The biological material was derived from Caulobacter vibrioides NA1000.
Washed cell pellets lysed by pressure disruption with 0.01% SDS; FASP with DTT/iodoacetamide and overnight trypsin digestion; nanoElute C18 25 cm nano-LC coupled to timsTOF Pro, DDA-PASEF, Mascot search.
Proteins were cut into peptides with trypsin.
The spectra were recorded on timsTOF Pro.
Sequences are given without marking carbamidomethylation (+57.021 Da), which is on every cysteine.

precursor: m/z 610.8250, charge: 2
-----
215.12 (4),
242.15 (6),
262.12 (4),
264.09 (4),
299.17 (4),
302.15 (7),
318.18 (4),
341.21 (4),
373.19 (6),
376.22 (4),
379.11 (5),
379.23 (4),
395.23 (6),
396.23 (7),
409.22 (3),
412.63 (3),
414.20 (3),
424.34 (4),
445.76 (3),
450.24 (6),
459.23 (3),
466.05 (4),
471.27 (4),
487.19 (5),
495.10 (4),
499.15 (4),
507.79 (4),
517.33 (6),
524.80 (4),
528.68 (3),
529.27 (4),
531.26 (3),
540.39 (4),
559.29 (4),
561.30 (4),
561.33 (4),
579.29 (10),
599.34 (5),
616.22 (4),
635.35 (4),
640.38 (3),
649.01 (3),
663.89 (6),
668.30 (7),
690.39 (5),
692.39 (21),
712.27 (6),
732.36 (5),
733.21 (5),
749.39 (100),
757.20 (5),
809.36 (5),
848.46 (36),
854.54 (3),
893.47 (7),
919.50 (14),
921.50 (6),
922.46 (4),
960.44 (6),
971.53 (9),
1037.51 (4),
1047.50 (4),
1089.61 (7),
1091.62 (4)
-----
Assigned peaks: {"int(GLA)": 242.15, "b3": 302.15, "b4": 373.19, "y4": 450.24, "y10-H2O++": 507.79, "b6": 529.27, "y5": 579.29, "y6": 692.39, "y7-NH3": 732.36, "y7": 749.39, "y8": 848.46, "y9": 919.50, "y11": 1089.61}
Likeliest peptide: MGLAVGLEGFAR - almost certain
Monoisotopic mass: 1219.6383 Da; Precursor mass error: -2.4 ppm; Backbone bonds with an ion: 7 of 11; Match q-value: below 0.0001; Neutral mass: 1219.635 Da; Order not fixed by the main ion series: G2-L3, G9-R12